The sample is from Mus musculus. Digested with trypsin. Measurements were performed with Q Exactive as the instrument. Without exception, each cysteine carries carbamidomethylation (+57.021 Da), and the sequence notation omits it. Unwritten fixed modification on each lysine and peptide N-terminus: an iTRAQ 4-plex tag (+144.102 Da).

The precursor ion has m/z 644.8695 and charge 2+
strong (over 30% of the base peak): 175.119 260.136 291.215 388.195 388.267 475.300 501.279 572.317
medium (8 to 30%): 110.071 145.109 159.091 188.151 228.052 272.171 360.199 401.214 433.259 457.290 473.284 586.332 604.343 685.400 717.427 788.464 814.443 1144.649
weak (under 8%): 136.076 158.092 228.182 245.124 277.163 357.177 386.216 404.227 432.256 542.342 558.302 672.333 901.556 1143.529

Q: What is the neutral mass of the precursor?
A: Computed: 1287.724 Da. Method: (m/z − 1.00728) × 2.

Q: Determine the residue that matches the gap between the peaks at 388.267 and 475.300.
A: Observed difference: 87.033. Matching residue: serine (S). Residue mass: 87.032.

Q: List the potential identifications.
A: DQLALESPK (99%)

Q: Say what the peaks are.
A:
145.109 → intact tag
260.136 → b1
291.215 → y1
360.199 → a2
388.195 → b2
388.267 → y2
457.290 → y3-18
473.284 → a3
475.300 → y3
501.279 → b3
572.317 → b4
586.332 → y4-18
604.343 → y4
685.400 → b5
717.427 → y5
788.464 → y6
814.443 → b6
901.556 → y7

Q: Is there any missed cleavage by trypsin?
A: The peptide contains none.